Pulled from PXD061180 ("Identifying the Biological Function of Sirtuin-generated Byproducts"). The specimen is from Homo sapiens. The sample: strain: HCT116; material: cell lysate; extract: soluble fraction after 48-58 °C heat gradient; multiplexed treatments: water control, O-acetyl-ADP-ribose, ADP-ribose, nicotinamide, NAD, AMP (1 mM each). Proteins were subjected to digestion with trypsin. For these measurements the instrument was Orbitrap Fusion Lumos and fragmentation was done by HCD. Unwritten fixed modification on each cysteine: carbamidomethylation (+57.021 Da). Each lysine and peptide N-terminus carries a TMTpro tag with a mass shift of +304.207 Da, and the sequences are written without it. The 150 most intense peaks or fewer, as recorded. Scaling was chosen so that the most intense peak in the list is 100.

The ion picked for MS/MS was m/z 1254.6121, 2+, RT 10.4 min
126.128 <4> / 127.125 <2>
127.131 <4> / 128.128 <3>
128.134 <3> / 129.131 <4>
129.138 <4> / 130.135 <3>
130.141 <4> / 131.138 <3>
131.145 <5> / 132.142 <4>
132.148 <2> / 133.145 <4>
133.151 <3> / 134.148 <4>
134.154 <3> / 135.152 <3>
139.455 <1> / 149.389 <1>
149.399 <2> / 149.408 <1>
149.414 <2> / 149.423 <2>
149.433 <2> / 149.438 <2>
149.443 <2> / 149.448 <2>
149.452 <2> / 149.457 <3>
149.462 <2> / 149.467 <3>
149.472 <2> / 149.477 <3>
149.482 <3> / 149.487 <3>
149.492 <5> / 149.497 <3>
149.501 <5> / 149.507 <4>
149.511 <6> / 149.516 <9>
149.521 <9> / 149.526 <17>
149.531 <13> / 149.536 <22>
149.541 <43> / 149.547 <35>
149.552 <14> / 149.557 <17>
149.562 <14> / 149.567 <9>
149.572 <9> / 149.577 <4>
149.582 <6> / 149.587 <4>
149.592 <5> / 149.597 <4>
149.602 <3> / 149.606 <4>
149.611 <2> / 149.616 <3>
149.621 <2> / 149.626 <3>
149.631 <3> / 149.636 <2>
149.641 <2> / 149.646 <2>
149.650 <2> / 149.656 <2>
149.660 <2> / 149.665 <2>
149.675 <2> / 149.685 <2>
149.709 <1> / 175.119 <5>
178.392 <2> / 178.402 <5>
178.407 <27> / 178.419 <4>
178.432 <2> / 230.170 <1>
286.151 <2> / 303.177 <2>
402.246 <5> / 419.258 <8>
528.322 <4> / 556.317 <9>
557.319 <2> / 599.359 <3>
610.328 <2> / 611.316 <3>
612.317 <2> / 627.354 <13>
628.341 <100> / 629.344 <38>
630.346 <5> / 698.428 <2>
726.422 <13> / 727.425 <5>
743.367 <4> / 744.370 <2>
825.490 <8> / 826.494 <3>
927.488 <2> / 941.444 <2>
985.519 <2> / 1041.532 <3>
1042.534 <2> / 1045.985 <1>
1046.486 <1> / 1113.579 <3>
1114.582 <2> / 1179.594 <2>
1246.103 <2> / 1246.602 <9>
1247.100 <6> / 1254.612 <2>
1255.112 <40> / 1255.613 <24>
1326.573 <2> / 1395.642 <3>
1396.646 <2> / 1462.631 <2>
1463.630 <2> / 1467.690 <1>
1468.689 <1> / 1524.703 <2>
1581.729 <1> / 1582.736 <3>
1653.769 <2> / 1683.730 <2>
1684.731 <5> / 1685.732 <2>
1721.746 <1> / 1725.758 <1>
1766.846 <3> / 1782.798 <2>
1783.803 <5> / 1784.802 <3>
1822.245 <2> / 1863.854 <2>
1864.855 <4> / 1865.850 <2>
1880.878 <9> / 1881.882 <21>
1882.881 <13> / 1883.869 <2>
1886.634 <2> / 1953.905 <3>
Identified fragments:
628.341  y5
629.344  y5 M+1
1881.882  y16
1882.881  y16 M+1
726.422  b4
627.354  b3
1880.878  b14
556.317  b2
825.490  b5
419.258  b1
402.246  y3
727.425  b4 M+1
131.145  reporter
175.119  y1
1783.803  y15 M+1
630.346  y5 M+2
127.131  reporter
133.145  reporter
129.138  reporter
132.142  reporter
134.148  reporter
130.141  reporter
743.367  y6
129.131  reporter
528.322  a2
1864.855  y16-NH3
126.128  reporter
134.154  reporter
611.316  y5-NH3
128.134  reporter
131.138  reporter
1784.802  y15 M+2
133.151  reporter
135.152  reporter
826.494  b5 M+1
130.135  reporter
1041.532  y9
1113.579  b7
1395.642  y12
128.128  reporter
599.359  a3
1396.646  y12 M+1
1863.854  b14-NH3
1683.730  y14
1782.798  y15
557.319  b2 M+1
1254.612  parent++
132.148  reporter
612.317  y5-NH3 M+1
127.125  reporter
698.428  a4
985.519  b6
610.328  b3-NH3
927.488  y8
1883.869  y16 M+2
1042.534  y9 M+1
1865.850  y16-NH3 M+1
1246.103  parent-NH3++
941.444  y16++
303.177  y2
1114.582  b7 M+1
744.370  y6 M+1
286.151  y2-NH3
1467.690  b10
1581.729  b11
1468.689  b10 M+1
Leading candidate: NHAVVCQGCHNAIDPEVQR
How sure: 0.99
PTMs: only the fixed ones
Chemical formula: C97[13C]7H167N33[15N]2O33S2
Theoretical neutral mass: 2507.2082 Da
Precursor mass error: +0.6 ppm
Share of listed intensity explained: 45%
Bonds covered: 14 of 18
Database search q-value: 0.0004
Protein: Testin (TES, Q9UGI8)
Residues: 356-374
Neutral mass: 2507.210 Da